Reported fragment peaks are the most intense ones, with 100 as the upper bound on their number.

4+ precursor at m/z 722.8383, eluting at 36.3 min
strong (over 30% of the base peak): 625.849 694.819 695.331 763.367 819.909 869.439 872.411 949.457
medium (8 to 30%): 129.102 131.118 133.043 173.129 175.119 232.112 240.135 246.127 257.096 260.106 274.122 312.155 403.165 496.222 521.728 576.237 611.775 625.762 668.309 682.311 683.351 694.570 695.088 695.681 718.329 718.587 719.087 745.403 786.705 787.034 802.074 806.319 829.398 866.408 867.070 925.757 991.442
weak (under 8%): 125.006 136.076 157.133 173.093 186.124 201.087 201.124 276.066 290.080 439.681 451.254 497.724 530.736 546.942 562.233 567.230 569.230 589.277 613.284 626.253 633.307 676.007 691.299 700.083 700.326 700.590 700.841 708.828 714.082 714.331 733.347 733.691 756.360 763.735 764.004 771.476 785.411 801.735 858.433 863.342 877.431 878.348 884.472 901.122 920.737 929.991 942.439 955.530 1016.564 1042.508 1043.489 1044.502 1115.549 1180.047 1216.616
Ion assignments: 819.91 -> y13^2+ | 763.37 -> y12^2+ | 949.46 -> y15^2+ | 872.41 -> y21^3+ | 869.44 -> y14^2+ | 694.82 -> y22^4+ M+1 | 274.12 -> b2 | 683.35 -> y11^2+ | 787.03 -> y19^3+ M+1 | 576.24 -> b9^2+ | 175.12 -> y1 | 718.33 -> precursor-18^4+ | 806.32 -> b6 | 829.40 -> y20^3+ | 694.57 -> y22^4+ | 682.31 -> b11^2+ | 786.71 -> y19^3+ | 246.13 -> a2 | 232.11 -> internal C(cam)V-28 | 925.76 -> y22^3+ | 133.04 -> imm. C(cam) | 991.44 -> b8 | 496.22 -> b8^2+ | 403.17 -> b3 | 718.59 -> precursor-17^4+ | 745.40 -> y6 | 260.11 -> internal C(cam)V | 863.34 -> b7 | 567.23 -> b9-18^2+ | 633.31 -> y15^3+ | 186.12 -> internal GK | 451.25 -> y7^2+ | 676.01 -> y16^3+ | 290.08 -> internal C(cam)E | 884.47 -> y7-17 | 136.08 -> imm. Y | 546.94 -> y13^3+ | 691.30 -> b5 | 276.07 -> internal C(cam)D
Peptide call: LC(cam)EKC(cam)DGKC(cam)VIC(cam)DSYVRPC(cam)TLVR
Estimated confidence: 99%
Not ruled out: none in contention
PTMs: carbamidomethylation on C2, carbamidomethylation on C5, carbamidomethylation on C9, carbamidomethylation on C12 and carbamidomethylation on C19
Theoretical neutral mass: 2887.3271 Da
Mass error: -1.1 ppm
Protein match: PHD finger-like domain-containing protein 5A (PHF5A, Q7RTV0)
Protein's organism: Homo sapiens
Observed mass: 2887.324 Da
Residues the ladder does not order: D13-V16, P18-V22

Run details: Sample: Homo sapiens. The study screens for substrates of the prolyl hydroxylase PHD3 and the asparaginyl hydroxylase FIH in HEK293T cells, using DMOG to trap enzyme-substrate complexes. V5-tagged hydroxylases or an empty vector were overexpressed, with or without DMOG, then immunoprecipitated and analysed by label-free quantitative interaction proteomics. Experimental condition: strain: HEK293T; medium: DMEM with 10% fetal calf serum and 2 mM glutamine; method: Q Exactive, HCD, label-free. Peptides were produced with trypsin as the protease. The spectra were recorded with HCD fragmentation.